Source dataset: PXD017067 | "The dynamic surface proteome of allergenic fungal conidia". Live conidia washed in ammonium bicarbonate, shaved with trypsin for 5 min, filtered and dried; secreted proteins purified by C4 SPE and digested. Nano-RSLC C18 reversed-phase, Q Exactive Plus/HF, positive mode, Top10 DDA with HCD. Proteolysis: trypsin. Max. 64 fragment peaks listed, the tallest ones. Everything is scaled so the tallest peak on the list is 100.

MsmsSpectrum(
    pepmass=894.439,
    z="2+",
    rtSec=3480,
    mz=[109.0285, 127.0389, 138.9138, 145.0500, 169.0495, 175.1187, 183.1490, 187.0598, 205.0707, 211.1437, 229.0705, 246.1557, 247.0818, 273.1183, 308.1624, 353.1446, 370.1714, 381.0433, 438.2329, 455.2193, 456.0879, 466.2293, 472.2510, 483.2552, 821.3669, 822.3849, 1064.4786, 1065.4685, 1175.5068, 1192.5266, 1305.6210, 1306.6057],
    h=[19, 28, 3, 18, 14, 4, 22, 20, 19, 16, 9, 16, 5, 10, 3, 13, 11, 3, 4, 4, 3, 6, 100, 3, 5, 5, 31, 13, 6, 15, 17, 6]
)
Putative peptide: TGNPIIQGWYADPEAR
How sure: 0.99
Next best: none close
Formula: C80H118N22O25
Bond coverage: 8 of 15
Ions assigned:
  175.1187 y1+
  183.1490 internal-PI-CO
  211.1437 internal-PI
  246.1557 y2+
  273.1183 b3+
  353.1446 b4-NH3+
  370.1714 b4+
  455.2193 y4-NH3+
  466.2293 b5-NH3+
  472.2510 y4+
  483.2552 b5+
  1064.4786 y9+
  1175.5068 y10-NH3+
  1192.5266 y10+
  1305.6210 y11+